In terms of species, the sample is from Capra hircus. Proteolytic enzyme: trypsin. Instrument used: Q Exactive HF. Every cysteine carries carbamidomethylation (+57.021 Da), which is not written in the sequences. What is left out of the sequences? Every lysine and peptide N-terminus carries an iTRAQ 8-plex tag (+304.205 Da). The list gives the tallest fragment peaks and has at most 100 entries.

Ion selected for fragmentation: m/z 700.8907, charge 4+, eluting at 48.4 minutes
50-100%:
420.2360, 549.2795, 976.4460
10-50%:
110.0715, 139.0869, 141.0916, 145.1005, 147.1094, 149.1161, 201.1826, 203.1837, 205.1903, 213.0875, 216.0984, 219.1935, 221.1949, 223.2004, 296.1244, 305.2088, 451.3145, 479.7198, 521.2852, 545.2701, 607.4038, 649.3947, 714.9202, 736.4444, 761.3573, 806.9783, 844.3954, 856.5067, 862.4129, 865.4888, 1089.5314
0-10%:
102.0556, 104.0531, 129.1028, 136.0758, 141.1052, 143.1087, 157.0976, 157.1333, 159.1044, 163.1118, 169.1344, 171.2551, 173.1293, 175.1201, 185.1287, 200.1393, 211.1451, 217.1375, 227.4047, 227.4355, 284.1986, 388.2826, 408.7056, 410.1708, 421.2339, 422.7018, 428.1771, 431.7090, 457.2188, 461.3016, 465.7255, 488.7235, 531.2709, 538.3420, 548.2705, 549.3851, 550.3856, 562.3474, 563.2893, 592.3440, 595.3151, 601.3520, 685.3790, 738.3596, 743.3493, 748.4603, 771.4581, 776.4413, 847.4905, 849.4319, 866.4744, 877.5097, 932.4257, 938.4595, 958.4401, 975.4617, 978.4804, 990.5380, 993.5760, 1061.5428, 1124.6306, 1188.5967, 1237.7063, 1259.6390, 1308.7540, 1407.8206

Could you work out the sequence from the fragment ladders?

Precursor m/z 700.8907 at 4+ works out to 2799.534 Da neutral mass.

y-ion series, C-terminus onward, starting at 19.018 (water plus a proton):
y1 451.3145: +432.2967 = K(+304.21)
y2 550.3856: +99.0711 = V
y3 607.4038: +57.0182 = G
y4 736.4444: +129.0406 = E
y5 865.4888: +129.0444 = E
Beyond the last y ion, up to the whole peptide (MH+): 1935.05 = an unread stretch

Reading from the N-terminal end, the b series starts at a proton (1.007):
b1 420.2360: +419.2287 = D with the terminal +304.21
b2 549.2795: +129.0435 = E
b4 761.3573: +212.0778 = perhaps D + P (order unknown)
b5 862.4129: +101.0556 = T
b6 976.4460: +114.0331 = N
b7 1089.5314: +113.0854 = L/I
b8 1188.5967: +99.0653 = V
b9 1259.6390: +71.0423 = A

The complement of y 865.4888 lies 676.42 from b 1259.6390: an unread stretch

Sequence with mass gaps: DE{212.0778}TNLVA{676.42}EEGVK. Mass does not tell L from I, so L stands for either.

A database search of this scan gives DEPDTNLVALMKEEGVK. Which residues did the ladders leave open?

212.0778: PD, 212.080 by calculation
676.42: LMK[iTRAQ8plex], 676.425 by calculation
Peptide mass: 2799.546 Da (calculated).

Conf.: secure
Interpreted peaks:
102.0556  immonium E
104.0531  immonium M
129.1028  int GV-CO
157.0976  int GV
157.1333  int AL-CO
185.1287  int AL
213.0875  int PD
216.0984  int TN
305.2088  whole tag
420.2360  b1
428.1771  int PDTN
451.3145  y1
521.2852  a2
531.2709  b2-H2O
549.2795  b2
550.3856  y2
562.3474  int KE
607.4038  y3
649.3947  y6²⁺
714.9202  y7²⁺
736.4444  y4
743.3493  b4-H2O
748.4603  int ALMK
761.3573  b4
771.4581  y8²⁺
806.9783  y9²⁺
844.3954  b5-H2O
856.5067  y10²⁺
862.4129  b5
865.4888  y5
958.4401  b6-H2O
976.4460  b6
1089.5314  b7
1188.5967  b8
1259.6390  b9